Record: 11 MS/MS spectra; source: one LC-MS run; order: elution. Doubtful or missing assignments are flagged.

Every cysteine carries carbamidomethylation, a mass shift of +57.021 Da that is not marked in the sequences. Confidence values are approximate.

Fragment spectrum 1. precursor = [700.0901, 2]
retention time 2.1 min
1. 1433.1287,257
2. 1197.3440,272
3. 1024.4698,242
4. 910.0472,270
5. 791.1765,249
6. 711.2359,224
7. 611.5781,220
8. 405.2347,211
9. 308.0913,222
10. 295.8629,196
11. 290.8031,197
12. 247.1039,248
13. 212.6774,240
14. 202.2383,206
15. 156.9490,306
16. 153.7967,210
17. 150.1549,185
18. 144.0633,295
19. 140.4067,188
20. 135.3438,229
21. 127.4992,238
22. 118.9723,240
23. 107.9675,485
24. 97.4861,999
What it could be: unidentified
Observed mass: 1398.166 Da

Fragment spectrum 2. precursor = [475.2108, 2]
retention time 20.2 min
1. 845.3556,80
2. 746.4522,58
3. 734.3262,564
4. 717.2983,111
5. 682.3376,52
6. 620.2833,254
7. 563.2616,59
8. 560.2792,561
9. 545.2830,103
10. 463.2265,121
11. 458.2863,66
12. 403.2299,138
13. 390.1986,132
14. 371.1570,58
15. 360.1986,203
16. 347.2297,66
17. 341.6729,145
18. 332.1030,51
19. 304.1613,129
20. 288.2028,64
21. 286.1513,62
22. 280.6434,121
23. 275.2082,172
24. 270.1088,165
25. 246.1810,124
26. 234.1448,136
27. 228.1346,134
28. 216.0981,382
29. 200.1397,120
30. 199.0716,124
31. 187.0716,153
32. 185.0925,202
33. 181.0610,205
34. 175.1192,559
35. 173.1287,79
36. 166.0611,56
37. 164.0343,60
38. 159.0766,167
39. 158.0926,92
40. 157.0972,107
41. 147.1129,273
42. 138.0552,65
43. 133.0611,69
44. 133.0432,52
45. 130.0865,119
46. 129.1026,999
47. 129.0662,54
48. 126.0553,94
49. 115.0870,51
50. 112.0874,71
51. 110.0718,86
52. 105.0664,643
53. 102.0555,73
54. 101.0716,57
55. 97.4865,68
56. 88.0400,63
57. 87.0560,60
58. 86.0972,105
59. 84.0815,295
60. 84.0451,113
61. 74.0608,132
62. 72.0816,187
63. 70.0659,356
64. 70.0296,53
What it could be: not identified
Observed mass: 948.407 Da

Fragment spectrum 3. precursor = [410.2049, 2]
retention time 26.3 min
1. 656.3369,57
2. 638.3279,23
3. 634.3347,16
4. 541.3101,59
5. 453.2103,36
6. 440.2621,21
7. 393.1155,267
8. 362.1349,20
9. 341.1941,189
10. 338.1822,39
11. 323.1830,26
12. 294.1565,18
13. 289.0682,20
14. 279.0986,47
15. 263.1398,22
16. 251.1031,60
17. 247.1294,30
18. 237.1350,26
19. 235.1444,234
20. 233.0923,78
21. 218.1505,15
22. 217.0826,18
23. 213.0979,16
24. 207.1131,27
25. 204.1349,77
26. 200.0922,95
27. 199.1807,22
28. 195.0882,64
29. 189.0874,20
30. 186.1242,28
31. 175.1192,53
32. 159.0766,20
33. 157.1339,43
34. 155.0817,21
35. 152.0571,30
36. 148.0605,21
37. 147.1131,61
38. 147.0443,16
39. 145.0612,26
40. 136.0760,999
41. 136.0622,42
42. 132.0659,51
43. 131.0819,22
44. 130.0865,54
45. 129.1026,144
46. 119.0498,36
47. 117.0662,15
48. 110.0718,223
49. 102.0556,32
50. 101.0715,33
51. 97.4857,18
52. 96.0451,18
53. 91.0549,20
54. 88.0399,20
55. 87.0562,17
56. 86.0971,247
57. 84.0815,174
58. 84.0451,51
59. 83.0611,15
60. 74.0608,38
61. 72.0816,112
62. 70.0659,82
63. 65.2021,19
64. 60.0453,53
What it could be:
1. YDTVHGK - 98%
Precursor error: +3.6 ppm; Explained intensity: 59%; Bond coverage: 6 of 6; Observed mass: 818.395 Da; Order not shown by the fragments: none
Fragment matches: 72.0816 V immonium, 74.0608 T immonium, 84.0815 K-NH3 immonium, 88.0399 D immonium, 110.0718 H immonium, 129.1026 y1-H2O, 130.0865 y1-NH3, 136.0760 Y immonium, 147.1131 y1, 186.1242 y2-H2O, 189.0874 int. DT-CO, 195.0882 int. HG, 204.1349 y2, 217.0826 int. DT, 237.1350 int. VH, 251.1031 a2, 279.0986 b2, 294.1565 int. VHG, 323.1830 y3-H2O, 338.1822 int. TVH, 341.1941 y3, 362.1349 b3-H2O, 440.2621 y4, 453.2103 int. DTVH, 541.3101 y5, 638.3279 y6-H2O, 656.3369 y6

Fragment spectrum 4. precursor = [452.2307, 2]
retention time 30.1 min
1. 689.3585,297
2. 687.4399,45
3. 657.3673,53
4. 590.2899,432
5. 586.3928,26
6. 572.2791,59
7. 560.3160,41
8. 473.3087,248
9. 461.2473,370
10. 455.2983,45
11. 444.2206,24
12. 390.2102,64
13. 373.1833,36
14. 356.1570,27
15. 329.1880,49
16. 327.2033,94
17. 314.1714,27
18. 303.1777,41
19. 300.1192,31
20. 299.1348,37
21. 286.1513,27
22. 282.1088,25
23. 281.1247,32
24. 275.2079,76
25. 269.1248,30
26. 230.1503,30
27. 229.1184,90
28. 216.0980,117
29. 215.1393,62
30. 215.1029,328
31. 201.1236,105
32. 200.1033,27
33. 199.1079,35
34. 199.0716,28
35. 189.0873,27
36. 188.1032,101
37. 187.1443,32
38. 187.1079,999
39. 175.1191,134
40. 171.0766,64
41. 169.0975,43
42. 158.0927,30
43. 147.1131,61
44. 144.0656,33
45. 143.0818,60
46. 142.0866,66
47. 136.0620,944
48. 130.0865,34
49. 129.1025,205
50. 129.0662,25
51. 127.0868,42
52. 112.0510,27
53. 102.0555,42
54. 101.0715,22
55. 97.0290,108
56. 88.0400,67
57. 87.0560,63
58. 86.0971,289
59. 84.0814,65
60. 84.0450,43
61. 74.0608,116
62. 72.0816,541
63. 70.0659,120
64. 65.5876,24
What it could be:
1. DVVEASQR - 98%
Precursor error: +1.2 ppm; Explained intensity: 53%; Bond coverage: 6 of 7; Observed mass: 902.447 Da; Order not shown by the fragments: D1-V2
Fragment matches: 72.0816 V immonium, 84.0450 E-H2O immonium, 88.0400 a1, 101.0715 Q immonium, 102.0555 E immonium, 158.0927 y1-NH3, 175.1191 y1, 187.1079 a2, 188.1032 int. SQ-CO, 201.1236 int. VE-CO, 215.1029 b2, 216.0980 int. SQ, 229.1184 int. VE, 286.1513 y2-NH3, 303.1777 y2, 314.1714 b3, 373.1833 y3-NH3, 390.2102 y3, 444.2206 y4-NH3, 461.2473 y4, 572.2791 y5-H2O, 590.2899 y5, 689.3585 y6

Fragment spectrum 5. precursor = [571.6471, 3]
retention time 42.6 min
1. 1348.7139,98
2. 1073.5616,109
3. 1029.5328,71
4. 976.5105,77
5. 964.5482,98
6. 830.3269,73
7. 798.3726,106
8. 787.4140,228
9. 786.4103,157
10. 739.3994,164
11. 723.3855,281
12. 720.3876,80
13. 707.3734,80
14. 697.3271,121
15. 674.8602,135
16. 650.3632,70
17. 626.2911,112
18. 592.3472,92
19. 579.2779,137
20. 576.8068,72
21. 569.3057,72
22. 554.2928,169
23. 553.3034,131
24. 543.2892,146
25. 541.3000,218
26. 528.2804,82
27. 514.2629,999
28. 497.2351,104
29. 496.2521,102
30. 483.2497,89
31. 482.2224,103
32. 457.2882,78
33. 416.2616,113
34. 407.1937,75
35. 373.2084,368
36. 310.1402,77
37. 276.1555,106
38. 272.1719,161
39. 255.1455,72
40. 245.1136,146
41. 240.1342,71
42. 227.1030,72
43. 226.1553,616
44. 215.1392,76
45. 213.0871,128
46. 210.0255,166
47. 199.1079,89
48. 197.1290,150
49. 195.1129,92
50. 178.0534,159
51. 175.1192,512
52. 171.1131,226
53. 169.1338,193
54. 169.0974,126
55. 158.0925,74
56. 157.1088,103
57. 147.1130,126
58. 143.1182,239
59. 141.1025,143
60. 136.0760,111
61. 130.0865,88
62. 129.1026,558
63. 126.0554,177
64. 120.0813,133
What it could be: unassigned
Observed mass: 1711.919 Da

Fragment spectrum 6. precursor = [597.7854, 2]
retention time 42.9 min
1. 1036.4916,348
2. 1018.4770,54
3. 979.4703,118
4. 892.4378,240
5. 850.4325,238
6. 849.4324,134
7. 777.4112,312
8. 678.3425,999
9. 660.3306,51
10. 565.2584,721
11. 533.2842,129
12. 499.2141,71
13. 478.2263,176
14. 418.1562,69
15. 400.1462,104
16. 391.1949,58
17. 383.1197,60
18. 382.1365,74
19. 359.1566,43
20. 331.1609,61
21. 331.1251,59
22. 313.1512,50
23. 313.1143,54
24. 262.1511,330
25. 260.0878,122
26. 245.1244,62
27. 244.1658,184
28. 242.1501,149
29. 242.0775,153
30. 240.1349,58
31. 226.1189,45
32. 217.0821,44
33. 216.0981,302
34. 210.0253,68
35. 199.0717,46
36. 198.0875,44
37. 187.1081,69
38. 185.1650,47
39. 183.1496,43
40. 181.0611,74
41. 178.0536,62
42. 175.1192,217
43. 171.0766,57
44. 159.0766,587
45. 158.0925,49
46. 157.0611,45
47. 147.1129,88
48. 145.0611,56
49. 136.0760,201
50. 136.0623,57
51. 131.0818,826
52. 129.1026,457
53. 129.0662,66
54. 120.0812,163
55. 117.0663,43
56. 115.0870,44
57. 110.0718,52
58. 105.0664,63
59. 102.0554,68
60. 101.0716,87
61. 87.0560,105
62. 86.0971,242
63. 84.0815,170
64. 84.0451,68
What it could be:
1. SAGSFWWEPK - 70%
Observed mass: 1193.556 Da
Fragment matches: 84.0451 E-H2O immonium, 84.0815 K-NH3 immonium, 102.0554 E immonium, 120.0812 F immonium, 129.1026 y1-H2O, 131.0818 a2, 147.1129 y1, 159.0766 b2, 198.0875 b3-H2O, 216.0981 b3, 244.1658 y2, 892.4378 y6, 979.4703 y7, 1018.4770 y8-H2O, 1036.4916 y8

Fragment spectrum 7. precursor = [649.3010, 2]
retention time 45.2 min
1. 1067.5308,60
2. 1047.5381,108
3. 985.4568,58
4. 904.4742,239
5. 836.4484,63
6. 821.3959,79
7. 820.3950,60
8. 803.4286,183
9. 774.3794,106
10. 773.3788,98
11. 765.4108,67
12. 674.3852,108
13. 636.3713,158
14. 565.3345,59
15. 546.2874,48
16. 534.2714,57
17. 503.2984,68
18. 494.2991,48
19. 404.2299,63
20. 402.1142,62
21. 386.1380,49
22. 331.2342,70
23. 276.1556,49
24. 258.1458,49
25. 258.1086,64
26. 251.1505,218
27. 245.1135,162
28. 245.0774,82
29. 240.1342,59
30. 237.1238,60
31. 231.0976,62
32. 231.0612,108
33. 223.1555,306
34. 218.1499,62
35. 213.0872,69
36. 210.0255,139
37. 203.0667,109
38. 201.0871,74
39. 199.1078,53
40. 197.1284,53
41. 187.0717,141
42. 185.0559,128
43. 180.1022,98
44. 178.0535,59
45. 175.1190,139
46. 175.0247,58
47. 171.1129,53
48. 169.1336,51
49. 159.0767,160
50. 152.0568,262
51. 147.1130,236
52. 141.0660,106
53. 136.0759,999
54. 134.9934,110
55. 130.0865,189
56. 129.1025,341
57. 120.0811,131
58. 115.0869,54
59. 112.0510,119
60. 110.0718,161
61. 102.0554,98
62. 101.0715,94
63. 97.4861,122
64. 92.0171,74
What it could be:
1. DDYTEERLEK - 95%
Precursor error: +3.1 ppm; Explained intensity: 37%; Bond coverage: 6 of 9; Observed mass: 1296.587 Da; Order not shown by the fragments: E6-L8
Fragment matches: 102.0554 E immonium, 129.1025 y1-H2O, 130.0865 y1-NH3, 136.0759 Y immonium, 147.1130 y1, 203.0667 a2, 231.0612 b2, 258.1458 y2-H2O, 276.1556 y2, 534.2714 y8++, 674.3852 y5, 803.4286 y6, 904.4742 y7, 1067.5308 y8

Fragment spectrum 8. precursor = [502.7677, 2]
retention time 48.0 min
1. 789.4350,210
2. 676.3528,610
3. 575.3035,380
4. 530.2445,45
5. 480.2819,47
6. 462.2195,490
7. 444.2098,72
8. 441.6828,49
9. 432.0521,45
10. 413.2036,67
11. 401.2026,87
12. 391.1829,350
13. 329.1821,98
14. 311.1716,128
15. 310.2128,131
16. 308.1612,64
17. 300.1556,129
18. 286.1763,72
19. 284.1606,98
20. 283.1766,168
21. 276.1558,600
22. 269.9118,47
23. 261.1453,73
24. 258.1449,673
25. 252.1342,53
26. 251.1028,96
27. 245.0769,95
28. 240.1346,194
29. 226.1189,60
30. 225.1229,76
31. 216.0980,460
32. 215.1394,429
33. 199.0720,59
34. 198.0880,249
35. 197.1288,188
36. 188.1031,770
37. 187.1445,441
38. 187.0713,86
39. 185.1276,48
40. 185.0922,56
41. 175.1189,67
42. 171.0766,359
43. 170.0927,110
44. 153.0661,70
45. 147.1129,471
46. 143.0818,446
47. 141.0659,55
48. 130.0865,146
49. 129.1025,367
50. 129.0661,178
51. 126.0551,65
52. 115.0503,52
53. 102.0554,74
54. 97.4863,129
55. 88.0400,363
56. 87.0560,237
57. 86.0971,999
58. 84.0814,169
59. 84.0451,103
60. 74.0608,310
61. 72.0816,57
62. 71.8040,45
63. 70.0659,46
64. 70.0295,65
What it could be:
1. NTLTLADEK - 99%
Precursor error: +2.2 ppm; Explained intensity: 77%; Bond coverage: 7 of 8; Observed mass: 1003.521 Da; Order not shown by the fragments: N1-T2
Fragment matches: 74.0608 T immonium, 84.0451 E-H2O immonium, 84.0814 K-NH3 immonium, 86.0971 L/I immonium, 87.0560 a1, 88.0400 D immonium, 102.0554 E immonium, 129.1025 y1-H2O, 130.0865 y1-NH3, 147.1129 y1, 185.1276 int. LA, 187.0713 int. AD, 187.1445 int. TL-CO, 188.1031 a2, 197.1288 int. TL-H2O, 198.0880 b2-H2O, 199.0720 b2-NH3, 215.1394 int. TL, 216.0980 b2, 245.0769 int. DE, 258.1449 y2-H2O, 276.1558 y2, 286.1763 int. TLA, 300.1556 int. LAD, 311.1716 b3-H2O, 329.1821 b3, 391.1829 y3, 401.2026 int. TLAD, 413.2036 b4-NH3, 444.2098 y4-H2O, 462.2195 y4, 575.3035 y5, 676.3528 y6, 789.4350 y7

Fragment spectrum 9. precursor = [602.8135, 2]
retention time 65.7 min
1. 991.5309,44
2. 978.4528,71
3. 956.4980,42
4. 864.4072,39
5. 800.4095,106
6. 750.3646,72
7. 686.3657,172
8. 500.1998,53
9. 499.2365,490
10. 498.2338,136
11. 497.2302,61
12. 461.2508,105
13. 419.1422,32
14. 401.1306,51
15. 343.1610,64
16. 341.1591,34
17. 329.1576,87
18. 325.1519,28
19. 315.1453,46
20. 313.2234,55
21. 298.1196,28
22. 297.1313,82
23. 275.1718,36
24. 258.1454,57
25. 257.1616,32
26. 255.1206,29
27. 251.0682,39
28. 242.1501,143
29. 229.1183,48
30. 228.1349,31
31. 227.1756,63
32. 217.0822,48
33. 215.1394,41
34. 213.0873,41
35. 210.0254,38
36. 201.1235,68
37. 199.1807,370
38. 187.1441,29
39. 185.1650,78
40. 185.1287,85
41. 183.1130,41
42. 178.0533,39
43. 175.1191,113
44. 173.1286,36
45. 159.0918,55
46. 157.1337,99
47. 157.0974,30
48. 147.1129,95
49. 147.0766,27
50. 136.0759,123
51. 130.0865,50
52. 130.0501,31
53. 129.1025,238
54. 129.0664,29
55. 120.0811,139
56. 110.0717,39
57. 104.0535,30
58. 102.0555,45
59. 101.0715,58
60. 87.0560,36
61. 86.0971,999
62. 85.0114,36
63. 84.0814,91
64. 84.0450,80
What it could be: no peptide assigned
Observed mass: 1203.612 Da

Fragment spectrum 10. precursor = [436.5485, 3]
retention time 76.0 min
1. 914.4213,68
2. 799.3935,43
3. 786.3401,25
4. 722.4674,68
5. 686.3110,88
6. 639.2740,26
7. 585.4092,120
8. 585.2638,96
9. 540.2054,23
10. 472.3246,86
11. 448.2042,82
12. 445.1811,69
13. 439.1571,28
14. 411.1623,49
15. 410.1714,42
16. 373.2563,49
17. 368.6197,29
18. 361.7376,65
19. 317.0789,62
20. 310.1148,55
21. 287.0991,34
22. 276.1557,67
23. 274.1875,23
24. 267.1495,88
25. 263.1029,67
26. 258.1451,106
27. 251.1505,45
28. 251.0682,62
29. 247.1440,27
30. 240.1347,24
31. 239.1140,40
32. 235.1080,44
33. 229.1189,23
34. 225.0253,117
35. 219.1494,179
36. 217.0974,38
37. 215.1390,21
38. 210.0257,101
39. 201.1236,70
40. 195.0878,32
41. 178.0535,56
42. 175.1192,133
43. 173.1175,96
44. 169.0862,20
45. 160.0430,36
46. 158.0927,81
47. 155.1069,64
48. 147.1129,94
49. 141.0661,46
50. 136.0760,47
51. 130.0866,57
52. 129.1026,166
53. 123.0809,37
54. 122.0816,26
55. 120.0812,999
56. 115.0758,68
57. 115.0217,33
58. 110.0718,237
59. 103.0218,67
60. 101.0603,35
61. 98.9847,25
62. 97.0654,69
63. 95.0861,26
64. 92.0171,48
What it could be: unassigned
Observed mass: 1306.624 Da

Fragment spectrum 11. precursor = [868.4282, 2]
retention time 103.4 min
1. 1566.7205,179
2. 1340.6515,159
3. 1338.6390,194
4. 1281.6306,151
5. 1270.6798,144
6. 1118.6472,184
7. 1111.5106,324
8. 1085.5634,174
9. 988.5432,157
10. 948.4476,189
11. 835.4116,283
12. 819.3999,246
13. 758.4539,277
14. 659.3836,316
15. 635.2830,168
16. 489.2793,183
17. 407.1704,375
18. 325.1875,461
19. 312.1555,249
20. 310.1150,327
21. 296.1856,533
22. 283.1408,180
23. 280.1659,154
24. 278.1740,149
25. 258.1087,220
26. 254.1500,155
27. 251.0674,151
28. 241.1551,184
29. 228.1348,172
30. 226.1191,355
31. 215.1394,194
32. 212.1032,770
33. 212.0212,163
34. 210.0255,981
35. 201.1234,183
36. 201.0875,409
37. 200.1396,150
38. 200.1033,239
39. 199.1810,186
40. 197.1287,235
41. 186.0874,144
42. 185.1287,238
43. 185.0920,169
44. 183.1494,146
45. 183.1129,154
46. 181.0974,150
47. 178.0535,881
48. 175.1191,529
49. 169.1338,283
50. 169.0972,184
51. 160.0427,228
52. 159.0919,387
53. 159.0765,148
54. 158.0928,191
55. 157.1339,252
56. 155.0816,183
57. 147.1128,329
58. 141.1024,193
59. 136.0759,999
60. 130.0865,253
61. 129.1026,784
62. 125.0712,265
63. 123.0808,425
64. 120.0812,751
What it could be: unidentified
Observed mass: 1734.842 Da

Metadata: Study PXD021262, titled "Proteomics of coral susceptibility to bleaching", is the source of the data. The study asks how coral proteomes relate to susceptibility to thermal bleaching. Colonies of Montipora capitata were split in half; one half was heated to 30°C to induce bleaching while the other stayed at ambient 25°C, and samples were taken before bleaching and at time points through recovery. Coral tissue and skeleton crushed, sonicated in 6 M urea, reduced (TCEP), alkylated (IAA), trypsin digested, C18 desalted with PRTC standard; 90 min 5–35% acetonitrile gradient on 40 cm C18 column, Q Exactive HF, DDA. Recorded for this sample: organism: Montipora capitata; material: coral tissue and skeletal matrix. For digestion, trypsin was used. Peptides were fragmented with HCD.